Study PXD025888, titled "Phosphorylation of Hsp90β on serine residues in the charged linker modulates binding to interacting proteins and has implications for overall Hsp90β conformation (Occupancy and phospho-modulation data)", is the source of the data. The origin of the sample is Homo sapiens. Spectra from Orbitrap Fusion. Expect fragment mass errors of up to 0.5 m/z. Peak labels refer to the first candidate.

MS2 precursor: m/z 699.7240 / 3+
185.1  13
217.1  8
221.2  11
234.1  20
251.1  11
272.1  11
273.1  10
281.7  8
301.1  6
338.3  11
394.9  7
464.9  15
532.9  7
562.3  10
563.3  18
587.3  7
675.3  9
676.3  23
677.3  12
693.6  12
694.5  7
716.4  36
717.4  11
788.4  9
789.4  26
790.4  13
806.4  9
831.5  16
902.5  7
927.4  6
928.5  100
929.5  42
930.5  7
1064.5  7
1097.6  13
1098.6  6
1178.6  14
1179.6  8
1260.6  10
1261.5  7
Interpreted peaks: 185.1 y_1, 338.3 b_6-H2O++, 464.9 y_8++, 532.9 y_9++, 562.3 b_5-H2O, 563.3 b_5-NH3 or b_15+++, 675.3 b_6-H2O, 676.3 b_6-NH3, 677.3 b_6-NH3 isotope, 716.4 y_6, 717.4 y_6 isotope, 788.4 b_7-H2O, 789.4 b_7-NH3, 790.4 b_7-NH3 isotope, 806.4 b_7, 831.5 y_7, 902.5 b_8-NH3, 928.5 y_8, 929.5 y_8 isotope, 1064.5 y_9, 1178.6 y_10, 1179.6 y_10 isotope
Shortlist:
  QQAHDLLINK(+8.01)PDGTFLLR(+10.01), 0.99
Formula: C81[13C]12H151N21[15N]6O27; Monoisotopic mass: 2096.1497 Da; Precursor mass error: +0.2 ppm; Share of listed intensity explained: 71%; Order not shown by the fragments: Q1-L7, G13-L17